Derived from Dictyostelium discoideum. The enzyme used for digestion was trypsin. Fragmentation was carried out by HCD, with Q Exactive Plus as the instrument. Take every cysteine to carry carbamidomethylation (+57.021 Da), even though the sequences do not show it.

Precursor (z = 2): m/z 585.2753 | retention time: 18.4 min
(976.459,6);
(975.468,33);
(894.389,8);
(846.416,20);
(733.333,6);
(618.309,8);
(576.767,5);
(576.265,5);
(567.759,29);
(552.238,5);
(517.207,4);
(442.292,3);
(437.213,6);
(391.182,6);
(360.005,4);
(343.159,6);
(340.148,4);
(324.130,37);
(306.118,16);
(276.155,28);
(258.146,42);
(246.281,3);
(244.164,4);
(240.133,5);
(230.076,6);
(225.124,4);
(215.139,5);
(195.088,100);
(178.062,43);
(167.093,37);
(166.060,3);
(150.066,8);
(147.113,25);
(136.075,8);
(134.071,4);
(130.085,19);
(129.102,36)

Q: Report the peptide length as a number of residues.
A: 10 residues long.

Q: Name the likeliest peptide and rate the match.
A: {"GHELDNLDEK": "99%"}

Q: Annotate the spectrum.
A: {"129.102": "y1-H2O", "130.085": "y1-NH3", "147.113": "y1", "167.093": "a2", "195.088": "b2", "230.076": "int DN", "258.146": "y2-H2O", "276.155": "y2", "306.118": "b3-H2O", "324.130": "b3", "343.159": "int LDN", "391.182": "y3", "437.213": "b4", "552.238": "b5", "576.265": "precursor-H2O++", "576.767": "precursor-NH3++", "618.309": "y5", "733.333": "y6", "846.416": "y7", "894.389": "b8", "975.468": "y8"}

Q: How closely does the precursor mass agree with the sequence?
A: The calculated m/z is 585.2753, so the error is 0.0 ppm.